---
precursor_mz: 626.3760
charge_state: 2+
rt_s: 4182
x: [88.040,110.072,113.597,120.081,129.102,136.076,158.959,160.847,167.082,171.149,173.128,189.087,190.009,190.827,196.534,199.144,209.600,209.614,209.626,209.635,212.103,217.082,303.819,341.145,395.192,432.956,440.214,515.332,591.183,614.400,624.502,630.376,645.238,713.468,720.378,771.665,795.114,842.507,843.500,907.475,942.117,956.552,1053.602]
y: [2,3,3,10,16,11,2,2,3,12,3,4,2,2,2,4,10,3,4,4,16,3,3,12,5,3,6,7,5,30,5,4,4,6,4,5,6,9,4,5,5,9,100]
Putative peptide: VVPNEVVVQRL
Match confidence: 99%
Competing matches: none
Mods: none | Molecular formula: C56H98N16O16 | Precursor error: +2.2 ppm | Backbone bonds with an ion: 6 of 10 | Order not shown by the fragments: V8-L11
Annotation: [(171.149, "a2+"), (199.144, "b2+"), (212.103, "internal PN"), (341.145, "internal PNE"), (440.214, "internal VPNE"), (515.332, "y4+"), (614.400, "y5+"), (713.468, "y6+"), (842.507, "y7+"), (956.552, "y8+"), (1053.602, "y9+")]

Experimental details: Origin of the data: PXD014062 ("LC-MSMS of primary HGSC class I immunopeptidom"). Sample from Homo sapiens. Conditions of this sample: material: ovarian tumor tissue; clinical group: high-grade serous ovarian carcinoma; extract: MHC class I immunoprecipitated peptides (W6/32). Sample preparation did not include digestion with a protease. Data acquired on Q Exactive HF.